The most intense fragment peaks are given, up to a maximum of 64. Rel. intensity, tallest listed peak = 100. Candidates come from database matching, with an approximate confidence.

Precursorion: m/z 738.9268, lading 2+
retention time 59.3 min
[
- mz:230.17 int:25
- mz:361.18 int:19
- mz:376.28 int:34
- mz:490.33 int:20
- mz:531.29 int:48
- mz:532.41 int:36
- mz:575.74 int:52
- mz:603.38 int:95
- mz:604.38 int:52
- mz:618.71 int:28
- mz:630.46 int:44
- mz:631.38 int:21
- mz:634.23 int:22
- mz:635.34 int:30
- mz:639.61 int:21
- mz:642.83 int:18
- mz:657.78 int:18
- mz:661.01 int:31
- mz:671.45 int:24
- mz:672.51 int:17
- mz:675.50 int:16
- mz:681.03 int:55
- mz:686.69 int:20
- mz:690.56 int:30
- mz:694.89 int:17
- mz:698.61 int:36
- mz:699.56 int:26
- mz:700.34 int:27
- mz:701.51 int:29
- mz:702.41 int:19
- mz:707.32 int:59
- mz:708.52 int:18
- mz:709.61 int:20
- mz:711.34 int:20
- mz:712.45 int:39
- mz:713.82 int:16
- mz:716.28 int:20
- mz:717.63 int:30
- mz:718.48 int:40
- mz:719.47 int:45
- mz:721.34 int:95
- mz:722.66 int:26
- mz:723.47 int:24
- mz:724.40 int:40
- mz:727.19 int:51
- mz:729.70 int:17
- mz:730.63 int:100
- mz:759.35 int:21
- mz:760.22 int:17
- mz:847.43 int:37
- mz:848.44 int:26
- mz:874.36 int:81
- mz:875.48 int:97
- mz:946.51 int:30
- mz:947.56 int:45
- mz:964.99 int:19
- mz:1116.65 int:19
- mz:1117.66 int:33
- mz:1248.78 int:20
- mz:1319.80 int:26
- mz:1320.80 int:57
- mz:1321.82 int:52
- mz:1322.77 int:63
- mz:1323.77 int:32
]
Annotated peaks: 361.18 is b1+, 376.28 is y1+, 490.33 is y2+, 531.29 is b3+, 603.38 is y3+, 630.46 is b4+, 631.38 is b4+ isotope, 700.34 is y4-H2O+, 718.48 is y4+, 759.35 is b5+, 847.43 is y5+, 848.44 is y5+ isotope, 874.36 is b6+, 946.51 is y6+, 1116.65 is y8+
Leading candidate: (+229.16)-MGLVEDLNK(+229.16) (secure)
Formula: C59[13C]8H115N13[15N]2O19S | Share of listed intensity explained: 25% | Cleavages seen: 7 of 8 | Source protein: Nipped-B-like protein (Nipbl, Q6KCD5) | Protein positions: 983-991

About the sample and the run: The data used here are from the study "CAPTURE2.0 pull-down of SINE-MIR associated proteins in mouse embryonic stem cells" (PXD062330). The biological material was derived from Mus musculus. Recorded for this sample: strain: embryonic stem cells; material: cells; extract: CAPTURE2.0 biotin pull-down (biotinylated dCas9 with MIR-targeting sgRNAs). The sample was digested using trypsin. Measured on Orbitrap Eclipse (CID). Fragments were measured at unit resolution, so match them within 0.5 m/z.